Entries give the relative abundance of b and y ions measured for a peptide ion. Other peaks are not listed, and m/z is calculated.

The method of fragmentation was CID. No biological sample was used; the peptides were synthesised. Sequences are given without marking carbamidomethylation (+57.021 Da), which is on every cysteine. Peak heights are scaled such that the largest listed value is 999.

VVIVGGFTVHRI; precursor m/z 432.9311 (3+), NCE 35
	132.102 = 3 <y1>
	144.605 = 1 <y2^2>
	199.144 = 999 <b2>
	213.135 = 44 <y3^2>
	288.203 = 29 <y2>
	312.228 = 257 <b3>
	313.193 = 58 <y5^2>
	411.297 = 150 <b4>
	425.262 = 37 <y3>
	468.318 = 22 <b5>
	524.330 = 27 <y4>
	525.340 = 10 <b6>
	583.346 = 23 <b11^2>
	599.359 = 339 <y11^2>
	625.378 = 28 <y5>
	672.408 = 5 <b7>
	772.446 = 5 <y6>
	773.456 = 8 <b8>
	829.468 = 2 <y7>
	872.524 = 1 <b9>
	886.489 = 34 <y8>
	985.558 = 1 <y9>

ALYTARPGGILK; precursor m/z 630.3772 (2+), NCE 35
	185.128 = 23 <b2>
	260.197 = 94 <y2>
	338.692 = 3 <b6^2>
	348.192 = 29 <b3>
	373.281 = 12 <y3>
	387.219 = 4 <b7^2>
	406.261 = 16 <y8^2>
	415.730 = 1 <b8^2>
	430.302 = 12 <y4>
	444.240 = 6 <b9^2>
	449.239 = 34 <b4>
	456.785 = 180 <y9^2>
	500.782 = 56 <b10^2>
	520.277 = 26 <b5>
	538.317 = 999 <y10^2>
	557.324 = 53 <b11^2>
	584.377 = 386 <y6>
	594.859 = 141 <y11^2>
	676.378 = 369 <b6>
	740.478 = 135 <y7>
	773.430 = 9 <b7>
	811.515 = 220 <y8>
	830.452 = 19 <b8>
	887.473 = 49 <b9>
	912.562 = 333 <y9>
	1000.557 = 340 <b10>
	1075.626 = 278 <y10>
	1113.641 = 384 <b11>
	1188.710 = 4 <y11>

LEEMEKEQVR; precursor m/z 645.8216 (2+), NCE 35
	243.134 = 226 <b2>
	274.187 = 51 <y2>
	330.195 = 34 <y5^2>
	372.177 = 239 <b3>
	394.717 = 17 <y6^2>
	402.246 = 225 <y3>
	445.202 = 2 <b7^2>
	460.237 = 162 <y7^2>
	503.217 = 60 <b4>
	509.232 = 6 <b8^2>
	524.758 = 999 <y8^2>
	531.289 = 538 <y4>
	589.280 = 400 <y9^2>
	632.260 = 79 <b5>
	659.383 = 604 <y5>
	760.355 = 35 <b6>
	788.426 = 548 <y6>
	889.397 = 101 <b7>
	919.467 = 482 <y7>
	1017.456 = 51 <b8>
	1048.509 = 424 <y8>
	1116.524 = 100 <b9>
	1177.552 = 25 <y9>

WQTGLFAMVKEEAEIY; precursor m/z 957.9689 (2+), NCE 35
	295.165 = 34 <y2>
	315.145 = 53 <b2>
	416.193 = 48 <b3>
	424.208 = 31 <y3>
	473.214 = 27 <b4>
	495.245 = 30 <y4>
	556.271 = 47 <y9^2>
	586.298 = 70 <b5>
	624.288 = 30 <y5>
	646.329 = 24 <b11^2>
	665.323 = 21 <y11^2>
	733.367 = 119 <b6>
	746.369 = 125 <b13^2>
	750.376 = 36 <y13^2>
	753.330 = 92 <y6>
	804.404 = 118 <b7>
	810.890 = 593 <b14^2>
	864.929 = 108 <y15^2>
	867.432 = 999 <b15^2>
	881.425 = 235 <y7>
	935.444 = 299 <b8>
	980.494 = 84 <y8>
	1034.513 = 229 <b9>
	1111.534 = 134 <y9>
	1162.608 = 51 <b10>
	1182.571 = 142 <y10>
	1291.650 = 61 <b11>
	1329.640 = 109 <y11>
	1420.693 = 144 <b12>
	1442.724 = 22 <y12>
	1491.730 = 131 <b13>
	1499.745 = 75 <y13>
	1600.793 = 96 <y14>
	1620.773 = 116 <b14>
	1728.851 = 2 <y15>
	1733.857 = 4 <b15>

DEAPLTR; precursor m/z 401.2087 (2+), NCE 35
	175.119 = 66 <y1>
	243.655 = 128 <y4^2>
	245.077 = 708 <b2>
	276.167 = 17 <y2>
	279.174 = 61 <y5^2>
	316.114 = 495 <b3>
	343.695 = 5 <y6^2>
	389.251 = 28 <y3>
	413.167 = 6 <b4>
	486.303 = 999 <y4>
	526.251 = 8 <b5>
	557.341 = 817 <y5>
	627.298 = 9 <b6>
	686.383 = 1 <y6>

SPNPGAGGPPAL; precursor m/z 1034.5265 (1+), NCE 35
	299.135 = 1 <b3>
	300.192 = 9 <y3>
	396.188 = 5 <b4>
	397.245 = 267 <y4>
	453.209 = 5 <b5>
	454.266 = 26 <y5>
	511.287 = 26 <y6>
	524.246 = 58 <b6>
	581.268 = 42 <b7>
	582.325 = 31 <y7>
	638.289 = 105 <b8>
	639.346 = 32 <y8>
	735.342 = 53 <b9>
	736.399 = 999 <y9>
	832.395 = 35 <b10>
	850.442 = 296 <y10>
	903.432 = 172 <b11>
	947.495 = 17 <y11>

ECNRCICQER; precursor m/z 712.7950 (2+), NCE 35
	290.081 = 10 <b2>
	304.162 = 39 <y2>
	360.631 = 4 <b5^2>
	404.123 = 5 <b3>
	417.173 = 9 <b6^2>
	432.220 = 91 <y3>
	433.186 = 18 <y6^2>
	511.237 = 32 <y7^2>
	560.225 = 137 <b4>
	561.218 = 23 <b8^2>
	568.258 = 69 <y8^2>
	592.251 = 359 <y4>
	625.739 = 17 <b9^2>
	648.274 = 999 <y9^2>
	705.335 = 651 <y5>
	720.255 = 24 <b5>
	833.339 = 144 <b6>
	865.365 = 320 <y6>
	993.370 = 73 <b7>
	1121.428 = 88 <b8>
	1135.510 = 4 <y8>
	1250.471 = 400 <b9>

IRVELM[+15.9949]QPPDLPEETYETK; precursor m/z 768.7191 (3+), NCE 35
	248.160 = 13 <y2>
	270.192 = 5 <b2>
	306.197 = 1 <b5^2>
	321.161 = 2 <y5^2>
	369.261 = 3 <b3>
	377.203 = 9 <y3>
	379.715 = 28 <b6^2>
	443.744 = 80 <b7^2>
	450.203 = 1 <y7^2>
	492.271 = 55 <b8^2>
	498.730 = 201 <y8^2>
	540.266 = 25 <y4>
	555.272 = 43 <y9^2>
	598.311 = 128 <b10^2>
	611.388 = 43 <b5>
	612.785 = 12 <y10^2>
	641.314 = 75 <y5>
	654.853 = 492 <b11^2>
	661.312 = 8 <y11^2>
	703.379 = 13 <b12^2>
	709.838 = 999 <y12^2>
	758.423 = 85 <b6>
	832.422 = 23 <b14^2>
	847.385 = 20 <y14^2>
	882.945 = 21 <b15^2>
	886.482 = 507 <b7>
	899.399 = 23 <y7>
	903.927 = 21 <y15^2>
	964.477 = 19 <b16^2>
	983.534 = 3 <b8>
	996.452 = 438 <y8>
	1017.982 = 16 <y17^2>
	1080.587 = 6 <b9>
	1109.536 = 44 <y9>
	1195.614 = 24 <b10>
	1224.563 = 16 <y10>
	1308.698 = 83 <b11>
	1321.616 = 107 <y11>
	1405.751 = 1 <b12>
	1418.669 = 65 <y12>
	1546.727 = 2 <y13>

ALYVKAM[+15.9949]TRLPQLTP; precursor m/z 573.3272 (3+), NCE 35
	185.128 = 4 <b2>
	217.118 = 10 <y2>
	323.700 = 1 <b6^2>
	330.202 = 1 <y3>
	348.192 = 4 <b3>
	397.217 = 1 <b7^2>
	447.260 = 2 <b4>
	458.261 = 1 <y4>
	525.792 = 32 <b9^2>
	536.795 = 4 <y9^2>
	555.314 = 7 <y5>
	572.313 = 1 <y10^2>
	582.334 = 3 <b10^2>
	636.361 = 1 <y11^2>
	668.398 = 2 <y6>
	685.895 = 3 <y12^2>
	694.890 = 24 <b12^2>
	751.432 = 76 <b13^2>
	767.427 = 25 <y13^2>
	793.428 = 42 <b7>
	801.955 = 999 <b14^2>
	823.969 = 1 <y14^2>
	1163.661 = 1 <b10>